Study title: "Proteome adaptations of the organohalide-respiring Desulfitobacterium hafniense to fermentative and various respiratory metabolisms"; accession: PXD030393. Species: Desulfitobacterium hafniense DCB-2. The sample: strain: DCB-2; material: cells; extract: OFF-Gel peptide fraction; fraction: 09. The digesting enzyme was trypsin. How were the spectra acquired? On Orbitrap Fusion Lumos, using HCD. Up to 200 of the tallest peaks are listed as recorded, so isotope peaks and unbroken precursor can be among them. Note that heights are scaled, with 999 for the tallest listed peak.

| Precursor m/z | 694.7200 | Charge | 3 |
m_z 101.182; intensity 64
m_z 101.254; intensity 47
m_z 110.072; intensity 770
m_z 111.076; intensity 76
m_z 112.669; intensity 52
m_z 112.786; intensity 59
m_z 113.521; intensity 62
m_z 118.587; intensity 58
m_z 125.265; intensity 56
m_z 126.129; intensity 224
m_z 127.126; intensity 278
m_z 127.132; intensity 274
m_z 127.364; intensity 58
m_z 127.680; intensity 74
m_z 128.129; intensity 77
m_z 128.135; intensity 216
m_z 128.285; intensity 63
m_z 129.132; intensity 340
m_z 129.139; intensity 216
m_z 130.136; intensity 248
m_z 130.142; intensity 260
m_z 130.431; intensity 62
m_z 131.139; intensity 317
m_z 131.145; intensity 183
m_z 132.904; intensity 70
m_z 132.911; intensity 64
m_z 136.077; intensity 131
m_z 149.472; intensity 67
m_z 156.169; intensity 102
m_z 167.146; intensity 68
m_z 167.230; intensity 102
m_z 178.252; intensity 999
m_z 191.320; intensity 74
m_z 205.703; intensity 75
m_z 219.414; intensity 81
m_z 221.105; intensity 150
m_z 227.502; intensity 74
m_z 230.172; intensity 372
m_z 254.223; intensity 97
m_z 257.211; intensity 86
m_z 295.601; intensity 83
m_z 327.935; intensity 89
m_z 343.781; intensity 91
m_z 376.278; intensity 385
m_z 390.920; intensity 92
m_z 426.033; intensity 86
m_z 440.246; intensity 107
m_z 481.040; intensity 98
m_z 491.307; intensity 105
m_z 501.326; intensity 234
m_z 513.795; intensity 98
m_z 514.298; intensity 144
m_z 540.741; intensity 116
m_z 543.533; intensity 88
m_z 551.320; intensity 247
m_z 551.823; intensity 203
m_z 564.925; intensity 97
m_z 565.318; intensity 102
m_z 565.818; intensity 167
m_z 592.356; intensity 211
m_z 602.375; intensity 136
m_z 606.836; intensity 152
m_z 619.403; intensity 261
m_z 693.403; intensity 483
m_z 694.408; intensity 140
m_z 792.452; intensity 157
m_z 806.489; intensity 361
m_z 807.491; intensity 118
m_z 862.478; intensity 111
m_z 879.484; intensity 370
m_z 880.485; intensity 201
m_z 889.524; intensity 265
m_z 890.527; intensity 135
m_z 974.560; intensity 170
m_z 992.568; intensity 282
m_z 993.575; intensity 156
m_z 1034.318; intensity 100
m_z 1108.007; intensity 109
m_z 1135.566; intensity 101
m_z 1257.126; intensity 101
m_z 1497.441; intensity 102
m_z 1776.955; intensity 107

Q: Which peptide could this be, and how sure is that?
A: {"[TMT6plex]-SLATW[Trp->Kynurenin]SLHM[Oxidation]ITTDK[TMT6plex]": "90%"}

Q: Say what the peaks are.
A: imm. H 110.07, imm. H iso1 111.08, tag reporter 126.13, tag reporter 127.13, tag reporter 127.13, tag reporter 128.13, tag reporter 128.14, tag reporter 129.13, tag reporter 129.14, tag reporter 130.14, tag reporter 130.14, tag reporter 131.14, tag reporter 131.15, tag ion 230.17, y1 376.28, y2 491.31, b3 501.33, b8++ 565.32, y3 592.36, b4 602.38, b5 792.45, y5 806.49, y5 iso1 807.49, b6 879.48, b6 iso1 880.49, y6-CH4SO 889.52, y6-CH4SO iso1 890.53, b7-H2O 974.56, b7 992.57, b7 iso1 993.58

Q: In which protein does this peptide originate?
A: Putative RNA methylase (Dhaf_3242, B8G1K8), residues 329 to 342.

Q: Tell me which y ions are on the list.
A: y1, y2, y3 and y5.

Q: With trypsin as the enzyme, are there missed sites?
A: No missed cleavages.